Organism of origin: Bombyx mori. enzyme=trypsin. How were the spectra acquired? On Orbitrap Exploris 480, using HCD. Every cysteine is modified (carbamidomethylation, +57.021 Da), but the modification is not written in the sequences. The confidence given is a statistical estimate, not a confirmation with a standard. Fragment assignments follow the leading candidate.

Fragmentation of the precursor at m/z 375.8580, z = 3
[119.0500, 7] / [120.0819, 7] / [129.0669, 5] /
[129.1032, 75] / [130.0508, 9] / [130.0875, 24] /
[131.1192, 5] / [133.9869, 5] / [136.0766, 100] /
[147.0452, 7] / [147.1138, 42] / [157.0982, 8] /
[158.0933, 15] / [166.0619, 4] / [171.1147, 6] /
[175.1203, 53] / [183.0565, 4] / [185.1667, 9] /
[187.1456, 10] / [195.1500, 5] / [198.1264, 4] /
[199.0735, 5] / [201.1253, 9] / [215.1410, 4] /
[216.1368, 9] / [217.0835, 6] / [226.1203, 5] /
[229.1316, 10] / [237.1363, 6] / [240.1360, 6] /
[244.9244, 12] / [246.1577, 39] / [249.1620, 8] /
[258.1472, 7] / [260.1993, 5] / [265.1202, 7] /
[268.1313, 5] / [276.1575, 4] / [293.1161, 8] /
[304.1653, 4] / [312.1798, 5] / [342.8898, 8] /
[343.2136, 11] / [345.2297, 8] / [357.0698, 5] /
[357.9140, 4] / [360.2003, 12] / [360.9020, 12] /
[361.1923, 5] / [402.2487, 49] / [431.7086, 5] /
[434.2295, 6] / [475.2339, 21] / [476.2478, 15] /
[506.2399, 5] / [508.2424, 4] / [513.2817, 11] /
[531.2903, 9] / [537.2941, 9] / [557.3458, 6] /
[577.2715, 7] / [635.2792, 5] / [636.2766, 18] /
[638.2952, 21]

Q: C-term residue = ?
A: R, arginine.

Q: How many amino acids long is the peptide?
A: 10 residues.

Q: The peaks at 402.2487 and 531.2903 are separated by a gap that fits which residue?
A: Between the peaks lies a gap of 129.0416, matching glutamate (E), for which the residue mass is 129.0426.

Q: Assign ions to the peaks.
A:
175.1203 y1+ +R
246.1577 y2+ +A
345.2297 y3+ +V
402.2487 y4+ +G
531.2903 y5+ +E
216.1368 b2+ +SK
508.2424 b4+ +YE
158.0933 y1-NH3+
229.1316 y2-NH3+
513.2817 y5-H2O+
198.1264 b2-H2O+
361.1923 b3-H2O+
577.2715 b5-H2O+
431.7086 b8-H2O++
136.0766 imm(Y)

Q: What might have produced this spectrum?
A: SKYESEGVAR, probability 0.99

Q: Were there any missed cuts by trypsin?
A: 1 left uncut: after K2.

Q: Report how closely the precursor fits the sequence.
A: The computed m/z is 375.8560; the error is therefore +5.3 ppm.